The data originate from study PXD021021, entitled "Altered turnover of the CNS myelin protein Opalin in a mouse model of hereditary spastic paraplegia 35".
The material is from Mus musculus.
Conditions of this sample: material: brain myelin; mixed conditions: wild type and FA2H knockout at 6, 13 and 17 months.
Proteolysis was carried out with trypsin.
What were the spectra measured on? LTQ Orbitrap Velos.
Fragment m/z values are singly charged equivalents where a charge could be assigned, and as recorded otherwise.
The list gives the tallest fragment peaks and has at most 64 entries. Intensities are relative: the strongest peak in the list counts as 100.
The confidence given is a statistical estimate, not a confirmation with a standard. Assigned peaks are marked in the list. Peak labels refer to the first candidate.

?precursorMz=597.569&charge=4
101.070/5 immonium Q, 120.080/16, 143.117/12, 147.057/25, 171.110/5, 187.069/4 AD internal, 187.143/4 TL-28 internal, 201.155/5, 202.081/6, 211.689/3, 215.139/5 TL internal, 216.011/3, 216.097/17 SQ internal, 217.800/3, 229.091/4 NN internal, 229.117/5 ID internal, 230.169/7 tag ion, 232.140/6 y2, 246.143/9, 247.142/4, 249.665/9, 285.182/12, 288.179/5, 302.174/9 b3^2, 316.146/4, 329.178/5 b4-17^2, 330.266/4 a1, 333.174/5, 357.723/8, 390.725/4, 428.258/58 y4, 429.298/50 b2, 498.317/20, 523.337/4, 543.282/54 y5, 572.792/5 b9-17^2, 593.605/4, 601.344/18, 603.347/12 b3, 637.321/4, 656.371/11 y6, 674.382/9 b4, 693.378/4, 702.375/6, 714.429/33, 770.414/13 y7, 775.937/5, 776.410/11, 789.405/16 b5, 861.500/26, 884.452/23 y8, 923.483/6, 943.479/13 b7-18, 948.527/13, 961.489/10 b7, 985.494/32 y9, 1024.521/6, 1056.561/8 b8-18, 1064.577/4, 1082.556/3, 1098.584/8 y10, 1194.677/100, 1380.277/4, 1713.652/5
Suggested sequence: K[+229.1629]AC[+71.0371]ADATLSQITNNIDPVGR (confidence 99%)
Molecular formula: C97[13C]4H172N29[15N]O34S | Monoisotopic mass: 2386.2477 Da | Matched intensity: 49% | Backbone bonds with an ion: 13 of 19 | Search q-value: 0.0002 | Protein match: Guanine nucleotide-binding protein G(I)/G(S)/G(T) subunit beta-1 (Gnb1, P62874) | Protein positions: 23-42 | Measured neutral mass: 2386.247 Da | Order not shown by the fragments: K1-A2, A6-T7, L8-Q10, P17-V18, G19-R20